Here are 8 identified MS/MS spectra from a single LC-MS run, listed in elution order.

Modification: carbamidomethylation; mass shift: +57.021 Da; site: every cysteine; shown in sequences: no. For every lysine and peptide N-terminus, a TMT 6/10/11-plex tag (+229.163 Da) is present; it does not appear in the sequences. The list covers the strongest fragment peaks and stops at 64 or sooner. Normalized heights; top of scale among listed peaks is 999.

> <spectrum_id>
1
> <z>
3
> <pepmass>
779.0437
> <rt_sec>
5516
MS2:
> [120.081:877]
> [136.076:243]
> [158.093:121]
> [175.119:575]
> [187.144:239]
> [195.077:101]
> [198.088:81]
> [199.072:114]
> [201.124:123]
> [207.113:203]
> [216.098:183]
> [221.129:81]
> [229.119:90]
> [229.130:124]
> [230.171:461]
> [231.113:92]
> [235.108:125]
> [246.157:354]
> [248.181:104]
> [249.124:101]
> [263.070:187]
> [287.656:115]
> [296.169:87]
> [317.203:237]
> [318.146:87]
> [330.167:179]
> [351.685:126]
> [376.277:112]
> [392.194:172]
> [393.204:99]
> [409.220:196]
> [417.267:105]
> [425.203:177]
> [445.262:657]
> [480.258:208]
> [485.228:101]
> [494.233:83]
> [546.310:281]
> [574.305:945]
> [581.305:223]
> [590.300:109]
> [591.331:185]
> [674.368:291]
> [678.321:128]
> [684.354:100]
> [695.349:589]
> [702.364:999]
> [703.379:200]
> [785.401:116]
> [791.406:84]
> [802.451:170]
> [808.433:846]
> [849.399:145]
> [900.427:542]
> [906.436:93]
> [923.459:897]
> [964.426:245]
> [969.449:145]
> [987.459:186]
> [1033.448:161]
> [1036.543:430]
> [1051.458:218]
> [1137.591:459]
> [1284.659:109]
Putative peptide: SQEQM[+15.9949]DSFTLDINTAYAR
P(correct): 99%
Precursor mass error: +3.9 ppm
Bonds covered: 17 of 17
Organism: Mus musculus
Neutral mass: 2334.109 Da
Order not shown by the fragments: none
Marked peaks: [(120.081, "immonium F"), (136.076, "immonium Y"), (158.093, "y1-NH3"), (175.119, "y1"), (198.088, "int NT-H2O"), (201.124, "int LD-CO"), (207.113, "int SF-CO"), (216.098, "int NT"), (221.129, "int FT-CO"), (229.119, "int LD"), (229.130, "y2-NH3"), (230.171, "cleaved tag"), (231.113, "int FT-H2O"), (235.108, "int SF"), (246.157, "y2"), (249.124, "int FT"), (263.070, "int M[+15.9949]D"), (317.203, "b1"), (330.167, "int TLD"), (392.194, "y3-NH3"), (409.220, "y3"), (417.267, "a2"), (445.262, "b2"), (480.258, "y4"), (546.310, "a3"), (574.305, "b3"), (581.305, "y5"), (674.368, "a4"), (678.321, "y6-NH3"), (684.354, "b4-H2O"), (695.349, "y6"), (702.364, "b4"), (785.401, "b5-CH4SO"), (791.406, "y7-NH3"), (808.433, "y7"), (849.399, "b5"), (900.427, "b6-CH4SO"), (906.436, "y8-NH3"), (923.459, "y8"), (964.426, "b6"), (987.459, "b7-CH4SO"), (1033.448, "b7-H2O"), (1036.543, "y9"), (1051.458, "b7"), (1137.591, "y10"), (1284.659, "y11")]

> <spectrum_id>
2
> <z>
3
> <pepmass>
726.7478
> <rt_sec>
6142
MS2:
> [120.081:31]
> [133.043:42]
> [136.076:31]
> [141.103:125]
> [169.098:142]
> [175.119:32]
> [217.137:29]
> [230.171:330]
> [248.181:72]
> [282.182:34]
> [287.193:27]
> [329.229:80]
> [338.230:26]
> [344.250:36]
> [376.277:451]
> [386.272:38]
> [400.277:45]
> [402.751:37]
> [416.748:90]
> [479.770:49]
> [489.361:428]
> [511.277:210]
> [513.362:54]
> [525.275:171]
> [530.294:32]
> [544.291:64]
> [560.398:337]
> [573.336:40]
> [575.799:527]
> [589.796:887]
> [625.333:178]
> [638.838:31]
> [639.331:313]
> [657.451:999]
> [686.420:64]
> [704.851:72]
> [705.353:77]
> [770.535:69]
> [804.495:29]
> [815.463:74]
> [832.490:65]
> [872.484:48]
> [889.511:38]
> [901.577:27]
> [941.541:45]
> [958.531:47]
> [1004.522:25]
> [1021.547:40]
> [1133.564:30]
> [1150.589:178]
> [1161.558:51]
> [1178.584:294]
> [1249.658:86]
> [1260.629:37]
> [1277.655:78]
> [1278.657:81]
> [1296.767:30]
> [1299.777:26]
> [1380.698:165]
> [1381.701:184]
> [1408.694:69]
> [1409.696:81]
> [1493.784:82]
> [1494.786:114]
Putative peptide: RFGLEGCEVMIPALK
P(correct): 99%
Precursor mass error: +5.0 ppm
Bonds covered: 12 of 14
Organism: Mus musculus
Neutral mass: 2177.222 Da
Order not shown by the fragments: F2-G3, L4-E5
Marked peaks: [(120.081, "immonium F"), (133.043, "immonium C(cam)"), (141.103, "int PA-CO"), (169.098, "int PA"), (230.171, "cleaved tag"), (282.182, "int IPA"), (329.229, "y4^2+"), (376.277, "y1"), (386.272, "b1"), (416.748, "b5^2+"), (489.361, "y2"), (525.275, "b7^2+"), (530.294, "y12^3+"), (560.398, "y3"), (573.336, "b3-NH3"), (589.796, "b8^2+"), (639.331, "b9^2+"), (657.451, "y4"), (686.420, "b4-NH3"), (704.851, "b10^2+"), (705.353, "b10^2+ M+1"), (770.535, "y5"), (804.495, "a5"), (815.463, "b5-NH3"), (832.490, "b5"), (872.484, "b6-NH3"), (889.511, "b6"), (901.577, "y6"), (1150.589, "a8"), (1161.558, "b8-NH3"), (1178.584, "b8"), (1249.658, "a9"), (1260.629, "b9-NH3"), (1277.655, "b9"), (1278.657, "b9 M+1"), (1380.698, "a10"), (1381.701, "a10 M+1"), (1408.694, "b10"), (1409.696, "b10 M+1")]

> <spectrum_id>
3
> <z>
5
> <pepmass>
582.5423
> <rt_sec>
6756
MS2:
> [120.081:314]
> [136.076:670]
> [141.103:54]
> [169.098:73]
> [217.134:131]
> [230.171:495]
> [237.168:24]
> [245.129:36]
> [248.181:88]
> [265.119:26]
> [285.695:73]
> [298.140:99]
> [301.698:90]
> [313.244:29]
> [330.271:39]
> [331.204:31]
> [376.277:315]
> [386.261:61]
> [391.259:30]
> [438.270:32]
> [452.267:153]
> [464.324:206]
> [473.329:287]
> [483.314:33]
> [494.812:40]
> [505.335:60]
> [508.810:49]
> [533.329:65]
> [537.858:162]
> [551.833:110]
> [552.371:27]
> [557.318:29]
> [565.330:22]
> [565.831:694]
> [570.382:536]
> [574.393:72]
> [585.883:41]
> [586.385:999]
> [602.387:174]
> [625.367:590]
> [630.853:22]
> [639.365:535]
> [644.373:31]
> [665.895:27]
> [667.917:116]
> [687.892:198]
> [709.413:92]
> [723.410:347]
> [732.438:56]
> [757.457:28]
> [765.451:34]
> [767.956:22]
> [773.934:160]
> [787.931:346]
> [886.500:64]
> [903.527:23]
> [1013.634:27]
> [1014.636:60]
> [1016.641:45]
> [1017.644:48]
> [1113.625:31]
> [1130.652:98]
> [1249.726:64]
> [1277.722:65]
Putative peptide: GAFRIEINFPAEYPFKPPK
P(correct): 99%
Precursor mass error: +4.5 ppm
Bonds covered: 14 of 18
Organism: Mus musculus
Neutral mass: 2907.675 Da
Order not shown by the fragments: G1-R4, I5-E6
Marked peaks: [(120.081, "immonium F"), (136.076, "immonium Y"), (141.103, "int PA-CO"), (169.098, "int PA"), (217.134, "int FP-CO"), (230.171, "cleaved tag"), (237.168, "y2^2+"), (245.129, "int FP"), (285.695, "y3^2+"), (298.140, "int PAE"), (331.204, "b4^2+"), (376.277, "y1"), (391.259, "y6^3+"), (452.267, "b6^2+"), (464.324, "y4^2+"), (473.329, "y2"), (505.335, "int FK"), (508.810, "b7^2+"), (537.858, "y5^2+"), (552.371, "y3-H2O"), (557.318, "b8-NH3^2+"), (565.831, "b8^2+"), (570.382, "y3"), (586.385, "y6^2+"), (602.387, "int PFK"), (630.853, "b9-NH3^2+"), (639.365, "b9^2+"), (644.373, "b4-NH3"), (667.917, "y7^2+"), (687.892, "b10^2+"), (723.410, "b11^2+"), (732.438, "y8^2+"), (757.457, "b5-NH3"), (765.451, "int YPFK"), (767.956, "y9^2+"), (787.931, "b12^2+"), (886.500, "b6-NH3"), (903.527, "b6"), (1113.625, "b8-NH3"), (1130.652, "b8"), (1249.726, "a9"), (1277.722, "b9")]

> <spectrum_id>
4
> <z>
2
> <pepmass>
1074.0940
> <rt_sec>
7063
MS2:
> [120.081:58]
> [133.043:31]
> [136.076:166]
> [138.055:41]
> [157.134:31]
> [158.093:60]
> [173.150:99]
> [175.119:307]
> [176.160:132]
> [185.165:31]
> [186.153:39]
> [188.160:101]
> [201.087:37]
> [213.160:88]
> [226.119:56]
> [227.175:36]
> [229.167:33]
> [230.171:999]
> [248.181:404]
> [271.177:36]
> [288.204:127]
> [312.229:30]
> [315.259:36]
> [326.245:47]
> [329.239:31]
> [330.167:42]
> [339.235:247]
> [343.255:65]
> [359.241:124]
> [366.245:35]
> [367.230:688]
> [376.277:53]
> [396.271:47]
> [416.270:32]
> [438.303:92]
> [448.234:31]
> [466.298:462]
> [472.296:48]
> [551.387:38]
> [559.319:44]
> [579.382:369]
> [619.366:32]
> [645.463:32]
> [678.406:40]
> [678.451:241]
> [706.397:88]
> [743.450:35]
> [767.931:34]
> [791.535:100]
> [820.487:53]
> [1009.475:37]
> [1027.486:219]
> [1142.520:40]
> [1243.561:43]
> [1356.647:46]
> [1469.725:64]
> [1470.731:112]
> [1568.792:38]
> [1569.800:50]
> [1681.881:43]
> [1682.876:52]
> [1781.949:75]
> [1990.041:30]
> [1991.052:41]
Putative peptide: HVLVILTDMSSYAEALR
P(correct): 99%
Precursor mass error: +3.5 ppm
Bonds covered: 12 of 16
Neutral mass: 2146.173 Da
Order not shown by the fragments: M9-Y12, A13-E14
Marked peaks: [(136.076, "immonium Y"), (158.093, "y1-NH3"), (175.119, "y1"), (185.165, "int VL-CO"), (201.087, "int AE"), (213.160, "int VL"), (227.175, "int IL"), (230.171, "cleaved tag"), (271.177, "y2-NH3"), (288.204, "y2"), (312.229, "int VLV"), (326.245, "int LVI"), (330.167, "int LTD"), (339.235, "a1"), (359.241, "y3"), (367.230, "b1"), (438.303, "a2"), (466.298, "b2"), (551.387, "a3"), (559.319, "y5"), (579.382, "b3"), (678.451, "b4"), (791.535, "b5"), (1009.475, "y9-H2O"), (1027.486, "y9"), (1142.520, "y10"), (1243.561, "y11"), (1356.647, "y12"), (1469.725, "y13"), (1470.731, "y13 M+1"), (1568.792, "y14"), (1569.800, "y14 M+1"), (1681.881, "y15"), (1682.876, "y15 M+1")]

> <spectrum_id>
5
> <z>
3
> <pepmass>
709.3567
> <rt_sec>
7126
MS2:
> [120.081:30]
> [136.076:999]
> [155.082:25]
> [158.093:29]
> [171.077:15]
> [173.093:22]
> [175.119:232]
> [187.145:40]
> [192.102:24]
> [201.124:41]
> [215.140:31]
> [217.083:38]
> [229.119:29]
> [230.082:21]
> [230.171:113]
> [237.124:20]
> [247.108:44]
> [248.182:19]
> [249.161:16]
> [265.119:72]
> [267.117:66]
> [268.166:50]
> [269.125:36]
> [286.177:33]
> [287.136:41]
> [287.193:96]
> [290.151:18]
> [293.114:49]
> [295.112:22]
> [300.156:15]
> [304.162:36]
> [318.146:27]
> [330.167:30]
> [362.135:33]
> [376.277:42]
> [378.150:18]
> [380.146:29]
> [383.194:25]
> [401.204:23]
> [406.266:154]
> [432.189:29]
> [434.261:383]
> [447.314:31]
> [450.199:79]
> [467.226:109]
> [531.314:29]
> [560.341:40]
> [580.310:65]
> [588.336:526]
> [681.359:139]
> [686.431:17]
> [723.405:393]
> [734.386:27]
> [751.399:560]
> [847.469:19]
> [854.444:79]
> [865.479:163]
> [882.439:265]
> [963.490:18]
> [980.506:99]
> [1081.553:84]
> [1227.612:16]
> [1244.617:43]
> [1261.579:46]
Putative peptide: GFPGYMYTDLATIYER
P(correct): 99%
Precursor mass error: +4.2 ppm
Bonds covered: 14 of 15
Neutral mass: 2125.048 Da
Order not shown by the fragments: L10-A11
Marked peaks: [(120.081, "immonium F"), (136.076, "immonium Y"), (155.082, "int PG"), (158.093, "y1-NH3"), (173.093, "int AT"), (175.119, "y1"), (187.145, "int TI-CO"), (201.124, "int DL-CO"), (215.140, "int TI"), (217.083, "int TD"), (229.119, "int DL"), (230.171, "cleaved tag"), (237.124, "int YT-CO"), (247.108, "int YT-H2O"), (265.119, "int YT"), (267.117, "int YM-CO"), (268.166, "int LAT-H2O"), (286.177, "int LAT"), (287.136, "y2-NH3"), (287.193, "b1"), (293.114, "int YE"), (295.112, "int YM"), (300.156, "int DLA"), (304.162, "y2"), (318.146, "int PGY"), (330.167, "int TDL"), (362.135, "int YTD-H2O"), (380.146, "int YTD"), (401.204, "int TDLA"), (406.266, "a2"), (434.261, "b2"), (450.199, "y3-NH3"), (467.226, "y3"), (531.314, "b3"), (560.341, "a4"), (580.310, "y4"), (588.336, "b4"), (681.359, "y5"), (723.405, "a5"), (734.386, "y6-H2O"), (751.399, "b5"), (847.469, "y7-H2O"), (854.444, "a6"), (865.479, "y7"), (882.439, "b6"), (980.506, "y8"), (1081.553, "y9"), (1244.617, "y10"), (1261.579, "b9")]

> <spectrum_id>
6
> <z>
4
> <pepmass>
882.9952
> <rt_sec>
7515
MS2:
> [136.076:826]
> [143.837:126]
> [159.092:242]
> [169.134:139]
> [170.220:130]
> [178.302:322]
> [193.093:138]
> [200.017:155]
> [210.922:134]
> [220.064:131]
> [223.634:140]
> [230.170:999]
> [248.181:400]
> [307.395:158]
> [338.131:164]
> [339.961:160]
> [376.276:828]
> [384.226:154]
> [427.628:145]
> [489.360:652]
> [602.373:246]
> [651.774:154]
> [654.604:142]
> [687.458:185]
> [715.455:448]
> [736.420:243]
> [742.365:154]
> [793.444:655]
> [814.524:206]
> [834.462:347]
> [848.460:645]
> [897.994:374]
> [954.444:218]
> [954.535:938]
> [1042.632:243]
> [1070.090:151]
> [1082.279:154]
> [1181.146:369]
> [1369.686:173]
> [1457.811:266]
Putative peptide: TLTGIVIDSGDGVTHVIPVAEGYVIGSCIK
P(correct): 90%
Precursor mass error: +5.7 ppm
Bonds covered: 13 of 29
Organism: Mus musculus
Neutral mass: 3527.952 Da
Order not shown by the fragments: T1-G4, I7-D8, S9-V13, T14-H15, P18-G22, Y23-I25, S27-C28
Marked peaks: [(136.076, "immonium Y"), (230.170, "cleaved tag"), (376.276, "y1"), (489.360, "y2"), (602.373, "b4"), (687.458, "a5"), (715.455, "b5"), (736.420, "y4"), (793.444, "y5"), (814.524, "b6"), (848.460, "b15^2+"), (897.994, "b16^2+"), (954.535, "b17^2+"), (1042.632, "b8"), (1181.146, "b22^2+"), (1457.811, "b13")]

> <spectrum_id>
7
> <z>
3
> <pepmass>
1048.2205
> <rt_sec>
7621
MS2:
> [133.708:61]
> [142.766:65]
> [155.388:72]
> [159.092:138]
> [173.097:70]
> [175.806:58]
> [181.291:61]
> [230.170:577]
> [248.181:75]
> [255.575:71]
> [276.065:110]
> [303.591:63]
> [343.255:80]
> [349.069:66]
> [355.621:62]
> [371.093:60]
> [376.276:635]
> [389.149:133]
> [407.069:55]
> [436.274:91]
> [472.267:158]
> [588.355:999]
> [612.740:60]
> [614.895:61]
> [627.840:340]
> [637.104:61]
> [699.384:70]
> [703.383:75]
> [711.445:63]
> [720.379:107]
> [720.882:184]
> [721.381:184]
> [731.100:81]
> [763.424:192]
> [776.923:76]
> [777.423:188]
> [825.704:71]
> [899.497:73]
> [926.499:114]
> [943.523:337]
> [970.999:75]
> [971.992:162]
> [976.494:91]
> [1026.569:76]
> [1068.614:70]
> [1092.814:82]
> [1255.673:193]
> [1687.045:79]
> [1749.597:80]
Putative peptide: IMRPTDVPDQGLLCDLLWSDPDK
P(correct): 90%
Precursor mass error: +4.8 ppm
Bonds covered: 10 of 22
Neutral mass: 3141.640 Da
Order not shown by the fragments: M2-D6, V7-D9, Q10-G11, L13-D15, W18-S19, P21-D22
Marked peaks: [(159.092, "immonium W"), (230.170, "cleaved tag"), (276.065, "int CD"), (343.255, "b1"), (376.276, "y1"), (389.149, "int LCD"), (472.267, "b6^2+"), (588.355, "y3"), (627.840, "b9^2+"), (703.383, "y4"), (720.379, "b11^2+"), (720.882, "b11^2+ M+1"), (721.381, "b11^2+ M+2"), (776.923, "b12^2+"), (926.499, "b6-NH3"), (943.523, "b6"), (970.999, "b15^2+"), (976.494, "y6")]

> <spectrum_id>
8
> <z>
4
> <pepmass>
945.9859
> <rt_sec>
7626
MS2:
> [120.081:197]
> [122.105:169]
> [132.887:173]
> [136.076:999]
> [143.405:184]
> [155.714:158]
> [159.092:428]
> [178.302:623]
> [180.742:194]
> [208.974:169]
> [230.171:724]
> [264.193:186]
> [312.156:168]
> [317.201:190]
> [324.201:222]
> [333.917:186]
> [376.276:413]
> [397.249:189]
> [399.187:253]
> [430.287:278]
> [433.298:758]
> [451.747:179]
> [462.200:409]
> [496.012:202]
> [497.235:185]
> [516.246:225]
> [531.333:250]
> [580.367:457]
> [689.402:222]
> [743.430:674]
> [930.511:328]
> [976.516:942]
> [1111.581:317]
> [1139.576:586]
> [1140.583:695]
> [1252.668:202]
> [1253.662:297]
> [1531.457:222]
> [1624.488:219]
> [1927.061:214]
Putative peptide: SLTTGETGYIPSNYVAPVDSIQAEEWYFGK
P(correct): 90%
Precursor mass error: +4.5 ppm
Bonds covered: 11 of 29
Organism: Mus musculus
Neutral mass: 3779.914 Da
Order not shown by the fragments: T4-G5, E6-G8, P11-W26
Marked peaks: [(120.081, "immonium F"), (136.076, "immonium Y"), (159.092, "immonium W"), (230.171, "cleaved tag"), (312.156, "int PVD"), (317.201, "b1"), (376.276, "y1"), (399.187, "int PVDS"), (430.287, "b2"), (433.298, "y2"), (462.200, "int PSNY"), (531.333, "b3"), (580.367, "y3"), (689.402, "b5"), (743.430, "y4"), (976.516, "b8"), (1111.581, "a9"), (1139.576, "b9"), (1140.583, "b9 M+1"), (1252.668, "b10"), (1253.662, "b10 M+1")]

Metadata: The sample was taken from Mus musculus. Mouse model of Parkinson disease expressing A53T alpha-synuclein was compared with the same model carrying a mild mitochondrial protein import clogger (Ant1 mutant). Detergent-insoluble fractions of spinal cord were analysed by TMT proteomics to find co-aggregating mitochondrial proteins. enzyme=trypsin. MS instrument: Orbitrap Fusion Lumos.